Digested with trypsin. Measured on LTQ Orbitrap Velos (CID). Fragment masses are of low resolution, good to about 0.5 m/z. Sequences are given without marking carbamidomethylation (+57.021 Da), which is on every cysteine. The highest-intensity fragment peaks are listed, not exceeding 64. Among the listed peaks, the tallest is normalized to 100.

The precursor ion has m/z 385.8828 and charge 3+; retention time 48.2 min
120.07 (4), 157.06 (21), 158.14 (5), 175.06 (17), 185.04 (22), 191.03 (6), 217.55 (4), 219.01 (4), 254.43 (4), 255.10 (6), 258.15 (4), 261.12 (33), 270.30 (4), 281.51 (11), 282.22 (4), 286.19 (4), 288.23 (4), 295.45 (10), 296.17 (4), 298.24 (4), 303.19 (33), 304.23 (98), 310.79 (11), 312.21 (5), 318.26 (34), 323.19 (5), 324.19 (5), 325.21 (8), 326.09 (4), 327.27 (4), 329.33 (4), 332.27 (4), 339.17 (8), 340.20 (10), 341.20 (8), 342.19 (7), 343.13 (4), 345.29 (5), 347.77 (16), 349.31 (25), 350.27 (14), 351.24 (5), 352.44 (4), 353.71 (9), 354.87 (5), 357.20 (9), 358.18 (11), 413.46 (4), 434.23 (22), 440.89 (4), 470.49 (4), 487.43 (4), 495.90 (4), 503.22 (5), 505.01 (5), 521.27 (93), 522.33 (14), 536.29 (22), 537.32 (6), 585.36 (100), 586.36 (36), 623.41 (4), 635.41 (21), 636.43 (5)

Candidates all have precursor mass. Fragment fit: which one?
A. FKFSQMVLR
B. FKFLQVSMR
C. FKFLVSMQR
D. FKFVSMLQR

Answer: C
The b and y ions that match come to 5 for A, 6 for B, 12 for C and 5 for D.

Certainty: confident
Peak assignments: 157.06 y1-H2O+ | 175.06 y1+ | 258.15 b2-H2O+ | 261.12 y4++ | 286.19 y2-NH3+ | 303.19 y2+ | 310.79 y5++ | 318.26 b5++ | 358.18 y6-H2O++ | 434.23 y3+ | 440.89 y7++ | 521.27 y4+ | 522.33 y4+ M+1 | 536.29 b4+ | 537.32 b4+ M+1 | 635.41 b5+ | 636.43 b5+ M+1